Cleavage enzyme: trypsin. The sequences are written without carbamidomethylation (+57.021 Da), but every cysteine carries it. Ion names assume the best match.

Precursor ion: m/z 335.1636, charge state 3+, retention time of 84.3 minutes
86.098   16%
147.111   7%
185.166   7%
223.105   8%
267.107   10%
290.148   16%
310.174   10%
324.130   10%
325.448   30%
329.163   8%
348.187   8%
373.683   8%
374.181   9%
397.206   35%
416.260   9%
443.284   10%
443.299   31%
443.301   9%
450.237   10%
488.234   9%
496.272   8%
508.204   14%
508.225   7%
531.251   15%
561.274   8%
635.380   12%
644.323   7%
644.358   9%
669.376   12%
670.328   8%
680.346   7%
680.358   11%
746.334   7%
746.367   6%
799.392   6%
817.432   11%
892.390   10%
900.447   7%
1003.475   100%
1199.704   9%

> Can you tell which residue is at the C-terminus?
Lysine, written K.

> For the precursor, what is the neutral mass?
1002.469 Da, the result of (m/z minus 1.00728) times 3.

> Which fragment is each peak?
m/z 147.11: y1 +K
m/z 310.17: y2 +Y
m/z 397.21: y3 +S
m/z 496.27: y4 +V
m/z 680.36: y6 +PS
m/z 817.43: y7 +H
m/z 324.13: b3 +GEH
m/z 508.23: b5 +PS
m/z 799.39: y7-H2O
m/z 329.16: precursor-H2O^3
m/z 1003.48: precursor

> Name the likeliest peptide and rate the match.
GEHPSVSYK - secure, 99%